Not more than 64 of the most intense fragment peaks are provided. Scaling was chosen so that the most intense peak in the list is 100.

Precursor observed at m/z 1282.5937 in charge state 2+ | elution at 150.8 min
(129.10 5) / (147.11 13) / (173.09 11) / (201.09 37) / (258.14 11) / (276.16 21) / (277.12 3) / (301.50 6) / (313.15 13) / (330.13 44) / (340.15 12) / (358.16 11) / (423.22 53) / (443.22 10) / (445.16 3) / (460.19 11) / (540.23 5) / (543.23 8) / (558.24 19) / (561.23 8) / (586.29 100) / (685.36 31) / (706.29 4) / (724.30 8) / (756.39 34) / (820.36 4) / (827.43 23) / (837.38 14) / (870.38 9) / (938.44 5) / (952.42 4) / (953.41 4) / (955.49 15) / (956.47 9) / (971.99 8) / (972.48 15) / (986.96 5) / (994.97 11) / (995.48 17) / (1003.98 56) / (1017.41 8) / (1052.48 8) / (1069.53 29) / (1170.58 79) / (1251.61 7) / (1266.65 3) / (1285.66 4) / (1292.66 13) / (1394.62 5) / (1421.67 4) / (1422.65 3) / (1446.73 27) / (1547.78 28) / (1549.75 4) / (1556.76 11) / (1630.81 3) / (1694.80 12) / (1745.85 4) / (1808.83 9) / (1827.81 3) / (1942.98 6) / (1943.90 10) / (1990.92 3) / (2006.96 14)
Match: AEELDPTNM[Oxidation]TYITNQAAVYFEK
Confidence: 0.99
Protein's organism: Gallus gallus | Observed mass: 2563.173 Da
Peak assignments: y4 = 586.29; y10 = 1170.58; y17^2 = 1003.98; y3 = 423.22; b3 = 330.13; b2 = 201.09; y6 = 756.39; y5 = 685.36; y9 = 1069.53; y13 = 1547.78; y12 = 1446.73; y7 = 827.43; y2 = 276.16; b5 = 558.24; y17-17^2 = 995.48; y8 = 955.49; y17 = 2006.96; int. PTN = 313.15; y1 = 147.11; int. ELD-18 = 340.15; y14 = 1694.80; int. ELD = 358.16; int. PTNM[Oxidation] = 460.19; a2 = 173.09; y17-18^2 = 994.97; y2-18 = 258.14; b4 = 443.22; b8 = 870.38; b9 = 1017.41; int. PTNM[Oxidation]TY = 724.30; int. PTNM[Oxidation]T = 561.23; y17-64^2 = 971.99; y1-18 = 129.10; b12 = 1394.62; b5-18 = 540.23; y11-17 = 1266.65; y14-64 = 1630.81

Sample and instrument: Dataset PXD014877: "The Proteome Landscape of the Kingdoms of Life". Sample conditions: organism: Gallus gallus; fraction: high-pH fraction 7. Peptides were produced with trypsin as the protease. The mass spectrometer used was Q Exactive, with HCD as the fragmentation method.